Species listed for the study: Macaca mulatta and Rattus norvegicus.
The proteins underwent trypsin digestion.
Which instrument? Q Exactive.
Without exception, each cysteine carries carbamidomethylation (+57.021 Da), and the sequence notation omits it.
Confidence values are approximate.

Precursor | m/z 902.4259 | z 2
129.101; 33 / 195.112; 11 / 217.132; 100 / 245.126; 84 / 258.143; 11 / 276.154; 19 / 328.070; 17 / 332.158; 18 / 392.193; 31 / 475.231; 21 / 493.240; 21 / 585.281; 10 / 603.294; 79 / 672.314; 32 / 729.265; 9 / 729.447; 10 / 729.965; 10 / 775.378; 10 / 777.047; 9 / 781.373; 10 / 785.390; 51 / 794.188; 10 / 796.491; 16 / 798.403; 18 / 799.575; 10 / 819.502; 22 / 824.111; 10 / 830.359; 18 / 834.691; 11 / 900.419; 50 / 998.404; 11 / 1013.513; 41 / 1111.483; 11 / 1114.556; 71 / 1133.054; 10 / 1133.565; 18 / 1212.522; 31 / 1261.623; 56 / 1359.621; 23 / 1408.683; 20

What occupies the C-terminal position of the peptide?
Lysine (K).

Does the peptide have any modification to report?
Yes, it has phosphorylation on S10.

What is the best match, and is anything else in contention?
LSPFFTLDLS(ph)PTEEK
Confidence: 99%

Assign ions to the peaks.
276.15 is y2; 603.29 is y5; 998.40 is y8; 1111.48 is y9; 1212.52 is y10; 129.10 is y1-H2O; 258.14 is y2-H2O; 585.28 is y5-H2O; 672.31 is y6-H3PO4; 785.39 is y7-H3PO4; 900.42 is y8-H3PO4; 1013.51 is y9-H3PO4; 1114.56 is y10-H3PO4; 1261.62 is y11-H3PO4; 1408.68 is y12-H3PO4; 217.13 is PF-CO internal; 245.13 is PF internal; 332.16 is SPF internal; 392.19 is PFF internal; 493.24 is PFFT internal

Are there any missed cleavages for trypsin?
Count: 0.

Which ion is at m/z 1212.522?
m/z 1212.522, ion y10, the last 10 residues (TLDLSPTEEK), charge 1+.